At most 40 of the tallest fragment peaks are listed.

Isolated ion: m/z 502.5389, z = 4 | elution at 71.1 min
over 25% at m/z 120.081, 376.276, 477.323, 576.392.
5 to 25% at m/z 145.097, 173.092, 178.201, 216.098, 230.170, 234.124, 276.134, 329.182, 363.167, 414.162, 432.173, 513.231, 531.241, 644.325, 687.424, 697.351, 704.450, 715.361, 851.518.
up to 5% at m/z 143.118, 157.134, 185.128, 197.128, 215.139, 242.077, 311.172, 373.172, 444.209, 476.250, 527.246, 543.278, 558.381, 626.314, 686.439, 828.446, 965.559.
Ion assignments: 376.276: y1 +K[TMT6plex], 477.323: y2 +T, 576.392: y3 +V, 704.450: y4 +Q, 851.518: y5 +F, 965.559: y6 +N, 173.092: b2 +TA, 531.241: b6, 644.325: b7 +I, 715.361: b8 +A, 828.446: b9 +L, 558.381: y3-H2O, 686.439: y4-H2O, 687.424: y4-NH3, 513.231: b6-H2O, 626.314: b7-H2O, 697.351: b8-H2O, 145.097: a2, 157.134: IA-CO internal, 185.128: IA internal, 197.128: LT-H2O internal, 215.139: LT internal, 216.098: TN internal, 276.134: FQ internal, 311.172: LTN-H2O internal, 329.182: LTN internal, 363.167: TNF internal, 373.172: AVDS internal, 476.250: LTNF internal, 120.081: imm. F, 230.170: intact tag
Proposed sequence: TAVDSGIALLTNFQVTK[TMT6plex]
Certainty: very strong
Also possible: n/a
Modifications: a TMT 6/10/11-plex tag on K17 | Molecular formula: C87[13C]4H152N21[15N]O28 | Calculated monoisotopic mass: 2006.1251 Da | Error: +0.7 ppm | Organism: Mus musculus | Precursor neutral mass: 2006.126 Da | Stretches of unproven order: T1-A2, V3-G6, L10-T11

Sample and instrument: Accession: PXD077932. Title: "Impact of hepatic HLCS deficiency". This one is from Mus musculus. Recorded for this sample: run type: fraction series; material: liver; genotype: Hlcs floxed; time: 24 h fasted; tmt mix: eGFP-injected control and iCre-injected Hlcs liver knockout; fraction: 10. Enzyme: trypsin. Which instrument and fragmentation? Orbitrap Fusion Lumos and HCD.